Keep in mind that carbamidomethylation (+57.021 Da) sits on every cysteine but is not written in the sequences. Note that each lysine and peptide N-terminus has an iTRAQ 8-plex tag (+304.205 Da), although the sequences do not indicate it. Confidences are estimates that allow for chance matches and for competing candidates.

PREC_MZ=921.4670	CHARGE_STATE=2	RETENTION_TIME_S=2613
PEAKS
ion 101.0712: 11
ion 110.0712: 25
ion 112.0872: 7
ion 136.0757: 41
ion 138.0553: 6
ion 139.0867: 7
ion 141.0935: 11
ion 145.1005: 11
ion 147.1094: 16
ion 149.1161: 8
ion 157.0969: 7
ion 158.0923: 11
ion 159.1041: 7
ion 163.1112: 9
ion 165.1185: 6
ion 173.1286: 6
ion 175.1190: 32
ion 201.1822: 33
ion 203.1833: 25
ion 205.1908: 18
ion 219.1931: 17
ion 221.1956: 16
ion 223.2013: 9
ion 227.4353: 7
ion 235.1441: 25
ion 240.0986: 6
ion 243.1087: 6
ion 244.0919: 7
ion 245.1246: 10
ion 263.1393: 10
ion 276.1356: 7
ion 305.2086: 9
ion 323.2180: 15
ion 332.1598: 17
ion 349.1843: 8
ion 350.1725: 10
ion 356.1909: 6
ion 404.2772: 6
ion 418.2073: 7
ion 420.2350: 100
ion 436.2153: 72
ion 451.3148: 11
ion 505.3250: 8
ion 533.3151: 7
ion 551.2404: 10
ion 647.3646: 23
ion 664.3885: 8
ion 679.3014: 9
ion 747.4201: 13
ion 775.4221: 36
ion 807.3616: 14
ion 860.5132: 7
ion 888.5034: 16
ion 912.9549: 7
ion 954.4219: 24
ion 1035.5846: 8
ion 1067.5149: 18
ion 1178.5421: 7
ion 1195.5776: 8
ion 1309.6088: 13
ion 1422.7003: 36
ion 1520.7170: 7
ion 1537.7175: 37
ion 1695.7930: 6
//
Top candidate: DLNQLFQQDSSSR
Reliability: 99%
Formula: C70[13C]7H124N23[15N]O28
Calculated mass: 1840.9222 Da
Bonds covered: 11 of 12
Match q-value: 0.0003
Precursor neutral mass: 1840.919 Da
Order not shown by the fragments: none
What each peak is: immonium Q = 101.0712; immonium R-NH3 = 112.0872; y1-NH3 = 158.0923; y1 = 175.1190; int(NQ) = 243.1087; int(QD) = 244.0919; y2-NH3 = 245.1246; int(FQ) = 276.1356; y3-NH3 = 332.1598; y3 = 349.1843; int(LNQ) = 356.1909; y4-H2O = 418.2073; b1 = 420.2350; y4 = 436.2153; a2 = 505.3250; b2 = 533.3151; y5 = 551.2404; b3 = 647.3646; y6 = 679.3014; b4 = 775.4221; y7 = 807.3616; a5 = 860.5132; b5 = 888.5034; precursor-NH3++ = 912.9549; y8 = 954.4219; b6 = 1035.5846; y9 = 1067.5149; y10-NH3 = 1178.5421; y10 = 1195.5776; y11 = 1309.6088; y12 = 1422.7003

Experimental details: Species: Capra hircus. Experimental condition: strain: Anhui white goat; material: ovary; itraq mix: prepubertal and pubertal ovaries. The peptides come from proteins digested with trypsin. These spectra were measured on Q Exactive HF.